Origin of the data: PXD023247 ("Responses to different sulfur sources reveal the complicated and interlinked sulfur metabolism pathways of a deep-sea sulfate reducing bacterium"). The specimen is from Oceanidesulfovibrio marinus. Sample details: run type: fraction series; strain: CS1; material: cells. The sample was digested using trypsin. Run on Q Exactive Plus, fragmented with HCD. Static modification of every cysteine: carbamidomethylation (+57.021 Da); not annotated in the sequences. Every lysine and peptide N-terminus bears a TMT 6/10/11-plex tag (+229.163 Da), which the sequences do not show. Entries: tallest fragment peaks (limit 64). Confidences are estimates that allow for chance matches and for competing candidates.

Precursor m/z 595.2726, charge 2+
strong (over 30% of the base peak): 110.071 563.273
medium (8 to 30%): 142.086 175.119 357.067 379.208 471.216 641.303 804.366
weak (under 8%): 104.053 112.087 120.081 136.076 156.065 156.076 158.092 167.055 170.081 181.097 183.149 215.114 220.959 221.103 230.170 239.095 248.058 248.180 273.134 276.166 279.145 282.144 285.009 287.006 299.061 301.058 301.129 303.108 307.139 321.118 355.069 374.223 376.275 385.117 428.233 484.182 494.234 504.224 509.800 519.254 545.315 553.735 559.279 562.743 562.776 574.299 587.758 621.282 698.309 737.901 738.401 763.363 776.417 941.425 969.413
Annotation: precursor-CH4SO²⁺ (563.273), y1 (175.119), intact tag (230.170), y1-NH3 (158.092), y6 (698.309), immonium F (120.081), b2-CH4SO (428.233), y2-NH3 (215.114), b5-CH4SO (763.363), immonium R-NH3 (112.087), immonium M (104.053), b3-CH4SO (559.279)
Rank 1: M[Oxidation]DMFGMGR - 85%; or other - 15%
Monoisotopic mass: 1188.5293 Da; Matched intensity: 40%; Backbone bonds with an ion: 2 of 7; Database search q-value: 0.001; Order not fixed by the main ion series: M1-D2, M3-G7